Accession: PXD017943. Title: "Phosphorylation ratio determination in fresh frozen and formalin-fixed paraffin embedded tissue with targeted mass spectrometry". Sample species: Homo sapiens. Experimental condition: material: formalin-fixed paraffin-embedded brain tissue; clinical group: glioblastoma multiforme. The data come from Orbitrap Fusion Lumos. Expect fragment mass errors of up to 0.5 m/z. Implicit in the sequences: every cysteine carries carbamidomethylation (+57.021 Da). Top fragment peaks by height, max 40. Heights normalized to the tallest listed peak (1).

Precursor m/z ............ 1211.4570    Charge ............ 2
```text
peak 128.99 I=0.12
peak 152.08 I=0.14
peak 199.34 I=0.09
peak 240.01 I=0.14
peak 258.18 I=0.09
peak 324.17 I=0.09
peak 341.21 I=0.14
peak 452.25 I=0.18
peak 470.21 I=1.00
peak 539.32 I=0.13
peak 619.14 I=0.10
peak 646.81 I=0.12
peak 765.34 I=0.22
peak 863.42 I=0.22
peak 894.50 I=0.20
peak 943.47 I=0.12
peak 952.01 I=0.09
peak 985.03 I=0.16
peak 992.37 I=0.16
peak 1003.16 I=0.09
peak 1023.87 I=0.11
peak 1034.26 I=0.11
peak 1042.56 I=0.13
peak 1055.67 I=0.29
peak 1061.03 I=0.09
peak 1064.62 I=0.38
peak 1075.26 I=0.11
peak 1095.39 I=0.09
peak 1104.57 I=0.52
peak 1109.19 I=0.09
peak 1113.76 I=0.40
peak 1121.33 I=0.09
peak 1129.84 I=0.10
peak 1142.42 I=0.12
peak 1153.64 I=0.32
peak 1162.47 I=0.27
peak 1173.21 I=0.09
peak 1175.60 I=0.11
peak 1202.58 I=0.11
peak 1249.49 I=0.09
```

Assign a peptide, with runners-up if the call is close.
EKT[+79.9663]PS[+79.9663]PKEEDEEPES[+79.9663]PPEK (99%)

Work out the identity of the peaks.
y1-18 128.99
b2-18 240.01
b2 258.18
b3-98 341.21
y4-18 452.25
y4 470.21
y5-98 539.32
y5-18 or y10^2 619.14
y7-98 765.34
y7 863.42
y8-98 894.50
y8 992.37
y9 1121.33
precursor-98^2 1162.47
precursor-18^2 1202.58

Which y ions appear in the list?
y4, y7, y8 and y9.